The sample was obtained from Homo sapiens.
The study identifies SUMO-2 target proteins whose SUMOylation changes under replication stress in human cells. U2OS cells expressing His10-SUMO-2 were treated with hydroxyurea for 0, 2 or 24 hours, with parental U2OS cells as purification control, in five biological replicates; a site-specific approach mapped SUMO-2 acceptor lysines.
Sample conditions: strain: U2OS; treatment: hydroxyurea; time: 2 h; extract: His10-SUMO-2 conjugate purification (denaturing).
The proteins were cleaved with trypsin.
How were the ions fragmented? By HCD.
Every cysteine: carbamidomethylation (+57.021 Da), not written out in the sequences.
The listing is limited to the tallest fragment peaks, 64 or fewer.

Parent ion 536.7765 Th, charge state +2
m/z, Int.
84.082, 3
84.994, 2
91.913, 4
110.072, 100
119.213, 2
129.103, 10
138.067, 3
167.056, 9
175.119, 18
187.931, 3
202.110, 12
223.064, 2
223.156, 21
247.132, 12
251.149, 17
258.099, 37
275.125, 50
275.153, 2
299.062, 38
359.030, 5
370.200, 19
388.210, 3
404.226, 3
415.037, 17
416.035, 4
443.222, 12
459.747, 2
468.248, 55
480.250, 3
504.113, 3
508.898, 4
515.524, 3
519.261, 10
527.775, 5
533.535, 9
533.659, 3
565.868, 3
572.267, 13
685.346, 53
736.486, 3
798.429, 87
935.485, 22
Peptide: HHLIEHMR (confidence 99%)
Elemental formula: C46H73N17O11S; Monoisotopic mass: 1071.5396 Da; Precursor error: -1.1 ppm; Backbone bonds with an ion: 6 of 7; Species: Homo sapiens; Observed mass: 1071.538 Da
Marked peaks: [(110.072, "H immonium"), (175.119, "y1"), (247.132, "a2"), (251.149, "b4++"), (275.125, "b2"), (370.200, "b3-H2O"), (388.210, "b3"), (443.222, "y3"), (468.248, "y7++"), (527.775, "prec-H2O++"), (572.267, "y4"), (685.346, "y5"), (798.429, "y6"), (935.485, "y7")]